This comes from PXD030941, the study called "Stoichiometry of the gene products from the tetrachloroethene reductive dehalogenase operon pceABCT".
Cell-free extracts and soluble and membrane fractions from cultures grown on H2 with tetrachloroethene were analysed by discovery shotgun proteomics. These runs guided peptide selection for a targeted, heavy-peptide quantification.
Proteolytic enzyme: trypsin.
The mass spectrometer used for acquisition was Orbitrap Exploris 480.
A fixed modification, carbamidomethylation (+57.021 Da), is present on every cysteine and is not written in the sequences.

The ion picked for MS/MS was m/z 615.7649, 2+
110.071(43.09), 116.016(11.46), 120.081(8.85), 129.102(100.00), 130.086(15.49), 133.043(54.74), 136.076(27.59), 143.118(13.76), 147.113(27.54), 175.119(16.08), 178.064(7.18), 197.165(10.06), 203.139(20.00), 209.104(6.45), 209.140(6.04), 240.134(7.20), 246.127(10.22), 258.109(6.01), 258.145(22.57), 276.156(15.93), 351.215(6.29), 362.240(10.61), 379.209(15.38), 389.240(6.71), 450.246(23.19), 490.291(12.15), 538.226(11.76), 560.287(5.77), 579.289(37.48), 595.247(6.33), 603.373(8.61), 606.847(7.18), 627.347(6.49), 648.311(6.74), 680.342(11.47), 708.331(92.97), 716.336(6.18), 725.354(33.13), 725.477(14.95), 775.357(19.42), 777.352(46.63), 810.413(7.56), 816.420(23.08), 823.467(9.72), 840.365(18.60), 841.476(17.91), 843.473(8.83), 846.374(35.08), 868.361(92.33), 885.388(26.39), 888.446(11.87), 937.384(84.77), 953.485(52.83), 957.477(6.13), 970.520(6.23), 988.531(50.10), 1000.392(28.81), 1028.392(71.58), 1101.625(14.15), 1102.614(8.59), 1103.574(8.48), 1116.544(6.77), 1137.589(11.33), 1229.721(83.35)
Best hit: GIAHAEECCLA
How sure: 99%
Competing matches: none
Chemical formula: C49H79N15O18S2; Calculated mass: 1229.5169 Da; Error: -1.3 ppm; Intensity explained: 34%; Cleavages seen: 6 of 10; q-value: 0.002; Measured neutral mass: 1229.515 Da; Peptide ends: one end was not made by the enzyme; Residues whose order the peaks leave open: G1-H4, L10-A11
Fragment assignments:
110.071(43.09) <Imm-H>, 116.016(11.46) <?>, 120.081(8.85) <?>, 129.102(100.00) <?>, 130.086(15.49) <?>, 133.043(54.74) <Imm-C(cam)>, 136.076(27.59) <?>, 143.118(13.76) <a2>, 147.113(27.54) <?>, 175.119(16.08) <?>, 178.064(7.18) <?>, 197.165(10.06) <?>, 203.139(20.00) <y2>, 209.104(6.45) <?>, 209.140(6.04) <?>, 240.134(7.20) <?>, 246.127(10.22) <?>, 258.109(6.01) <?>, 258.145(22.57) <?>, 276.156(15.93) <?>, 351.215(6.29) <a4>, 362.240(10.61) <?>, 379.209(15.38) <b4>, 389.240(6.71) <?>, 450.246(23.19) <b5>, 490.291(12.15) <?>, 538.226(11.76) <?>, 560.287(5.77) <?>, 579.289(37.48) <b6>, 595.247(6.33) <?>, 603.373(8.61) <?>, 606.847(7.18) <?>, 627.347(6.49) <?>, 648.311(6.74) <?>, 680.342(11.47) <?>, 708.331(92.97) <b7>, 716.336(6.18) <?>, 725.354(33.13) <?>, 725.477(14.95) <?>, 775.357(19.42) <?>, 777.352(46.63) <?>, 810.413(7.56) <?>, 816.420(23.08) <?>, 823.467(9.72) <?>, 840.365(18.60) <a8>, 841.476(17.91) <?>, 843.473(8.83) <?>, 846.374(35.08) <?>, 868.361(92.33) <b8>, 885.388(26.39) <?>, 888.446(11.87) <?>, 937.384(84.77) <?>, 953.485(52.83) <?>, 957.477(6.13) <?>, 970.520(6.23) <?>, 988.531(50.10) <?>, 1000.392(28.81) <a9>, 1028.392(71.58) <b9>, 1101.625(14.15) <?>, 1102.614(8.59) <?>, 1103.574(8.48) <?>, 1116.544(6.77) <?>, 1137.589(11.33) <?>, 1229.721(83.35) <?>